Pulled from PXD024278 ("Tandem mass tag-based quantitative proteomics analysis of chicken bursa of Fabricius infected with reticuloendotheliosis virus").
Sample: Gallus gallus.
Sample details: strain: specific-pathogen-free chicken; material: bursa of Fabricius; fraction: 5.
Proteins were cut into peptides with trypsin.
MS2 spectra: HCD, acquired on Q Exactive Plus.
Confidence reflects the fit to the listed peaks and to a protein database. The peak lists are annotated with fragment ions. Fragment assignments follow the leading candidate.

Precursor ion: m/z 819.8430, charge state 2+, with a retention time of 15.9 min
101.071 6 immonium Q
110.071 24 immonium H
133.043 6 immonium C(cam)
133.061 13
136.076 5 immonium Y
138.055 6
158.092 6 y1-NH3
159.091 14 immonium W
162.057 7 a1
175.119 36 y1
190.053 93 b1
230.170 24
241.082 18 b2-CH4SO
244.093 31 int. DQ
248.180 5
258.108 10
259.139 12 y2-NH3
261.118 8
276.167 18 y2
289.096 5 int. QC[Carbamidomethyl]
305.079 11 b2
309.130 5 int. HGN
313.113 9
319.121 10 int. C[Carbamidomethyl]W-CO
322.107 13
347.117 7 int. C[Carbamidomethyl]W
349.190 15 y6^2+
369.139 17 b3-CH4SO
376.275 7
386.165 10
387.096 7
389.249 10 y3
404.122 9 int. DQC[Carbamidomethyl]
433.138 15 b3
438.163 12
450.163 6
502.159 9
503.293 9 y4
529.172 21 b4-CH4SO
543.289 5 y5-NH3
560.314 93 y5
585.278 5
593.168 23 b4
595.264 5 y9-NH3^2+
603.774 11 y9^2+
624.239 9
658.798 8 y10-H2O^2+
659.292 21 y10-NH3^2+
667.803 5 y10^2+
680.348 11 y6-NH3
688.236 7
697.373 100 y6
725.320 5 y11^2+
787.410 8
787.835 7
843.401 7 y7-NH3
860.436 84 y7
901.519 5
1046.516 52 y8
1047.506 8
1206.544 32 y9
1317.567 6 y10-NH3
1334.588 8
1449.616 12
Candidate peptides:
#1 [Acetyl]-M[Oxidation]DQC[Carbamidomethyl]WYHGNITR, 99%
PTMs: acetylation on the N-terminus, oxidation on M1 and carbamidomethylation on C4 | Molecular formula: C69H99N21O22S2 | Theoretical neutral mass: 1637.6715 Da | Precursor mass error: -0.0 ppm | Explained intensity: 81% | Stretches of unproven order: none